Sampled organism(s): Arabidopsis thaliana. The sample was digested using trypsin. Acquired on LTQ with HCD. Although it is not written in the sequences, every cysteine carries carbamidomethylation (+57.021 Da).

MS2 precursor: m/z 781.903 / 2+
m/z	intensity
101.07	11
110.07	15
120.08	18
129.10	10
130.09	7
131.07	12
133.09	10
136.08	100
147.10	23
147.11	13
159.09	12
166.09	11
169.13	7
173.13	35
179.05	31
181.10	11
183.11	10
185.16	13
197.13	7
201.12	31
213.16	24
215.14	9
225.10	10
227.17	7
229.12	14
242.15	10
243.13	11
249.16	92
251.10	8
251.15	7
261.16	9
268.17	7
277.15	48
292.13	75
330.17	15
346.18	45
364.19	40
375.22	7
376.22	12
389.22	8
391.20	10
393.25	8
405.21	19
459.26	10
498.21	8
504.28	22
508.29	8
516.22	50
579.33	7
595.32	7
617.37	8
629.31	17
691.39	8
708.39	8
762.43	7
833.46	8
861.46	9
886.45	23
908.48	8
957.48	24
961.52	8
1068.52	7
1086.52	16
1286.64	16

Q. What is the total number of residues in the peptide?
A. Length: 14 residues.

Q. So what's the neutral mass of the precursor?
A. 1561.791 Da, where the mass equals 2 times (m/z − 1.00728).

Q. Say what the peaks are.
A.
110.07: immonium H
136.08: immonium Y
173.13: internal SL-CO
179.05: y(1)
183.11: internal SL-H2O
201.12: internal SL
215.14: internal LE-CO
225.10: internal HS
227.17: internal II
243.13: internal LE
249.16: a(2)
251.10: internal YS
251.15: internal IH
277.15: b(2)
292.13: y(2)
330.17: internal SLE
346.18: b(3)-H2O
364.19: b(3)
459.26: b(4)-H2O
498.21: y(4)-H2O
516.22: y(4)
629.31: y(5)
886.45: y(8)
957.48: y(9)
1068.52: y(10)-H2O
1086.52: y(10)
1286.64: y(12)

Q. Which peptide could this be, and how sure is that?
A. LYSLEAGSIIHSLC - fairly confident

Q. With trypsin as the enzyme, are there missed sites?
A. None were missed.

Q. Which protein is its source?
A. Small ribosomal subunit protein RACK1y (RACK1B, Q9C4Z6), residues 228 to 241; number of other genes with the same peptide: 3.

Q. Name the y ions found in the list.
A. y1, y2, y4, y5, y8, y9, y10 and y12.